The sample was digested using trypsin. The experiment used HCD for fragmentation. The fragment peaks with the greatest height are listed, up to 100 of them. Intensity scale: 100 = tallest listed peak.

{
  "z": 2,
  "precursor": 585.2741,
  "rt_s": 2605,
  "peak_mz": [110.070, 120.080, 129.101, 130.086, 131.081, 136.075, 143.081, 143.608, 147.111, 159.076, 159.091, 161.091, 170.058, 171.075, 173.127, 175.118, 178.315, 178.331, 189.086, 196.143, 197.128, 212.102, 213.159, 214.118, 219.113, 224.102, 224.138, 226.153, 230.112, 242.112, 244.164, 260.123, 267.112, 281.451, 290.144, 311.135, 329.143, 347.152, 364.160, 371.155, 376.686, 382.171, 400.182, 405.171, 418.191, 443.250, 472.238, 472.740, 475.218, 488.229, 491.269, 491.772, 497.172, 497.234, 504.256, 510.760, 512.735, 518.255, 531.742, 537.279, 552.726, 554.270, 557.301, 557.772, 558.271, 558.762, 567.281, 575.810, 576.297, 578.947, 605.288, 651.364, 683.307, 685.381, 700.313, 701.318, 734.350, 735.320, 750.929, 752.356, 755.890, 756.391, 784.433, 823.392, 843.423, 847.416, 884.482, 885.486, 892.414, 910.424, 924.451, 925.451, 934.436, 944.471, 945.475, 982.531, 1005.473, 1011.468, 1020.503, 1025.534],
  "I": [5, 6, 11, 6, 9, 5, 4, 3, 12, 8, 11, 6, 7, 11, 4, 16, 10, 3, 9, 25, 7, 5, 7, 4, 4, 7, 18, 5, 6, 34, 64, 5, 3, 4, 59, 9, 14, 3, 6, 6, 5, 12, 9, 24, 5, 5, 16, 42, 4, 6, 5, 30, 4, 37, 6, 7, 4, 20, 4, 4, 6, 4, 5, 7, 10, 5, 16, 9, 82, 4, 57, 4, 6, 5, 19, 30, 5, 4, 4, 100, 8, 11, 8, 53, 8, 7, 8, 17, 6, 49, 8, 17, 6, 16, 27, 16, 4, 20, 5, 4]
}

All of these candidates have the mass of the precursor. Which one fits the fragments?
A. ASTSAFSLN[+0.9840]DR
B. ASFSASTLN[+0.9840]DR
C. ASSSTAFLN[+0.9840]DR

Final answer: A, ASTSAFSLN[+0.9840]DR. Per candidate, the matched b and y ions number 13 for A, 6 for B and 7 for C.

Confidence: 0.99
Peaks accounted for: 120.080 [imm(F)], 131.081 [a2], 159.076 [b2], 175.118 [y1], 242.112 [b3-H2O], 260.123 [b3], 290.144 [y2], 329.143 [b4-H2O], 347.152 [b4], 400.182 [b5-H2O], 405.171 [y3], 418.191 [b5], 497.234 [y9-H2O(2+)], 518.255 [y4], 605.288 [y5], 734.350 [y6-H2O], 752.356 [y6], 823.392 [y7], 892.414 [y8-H2O], 910.424 [y8], 1011.468 [y9]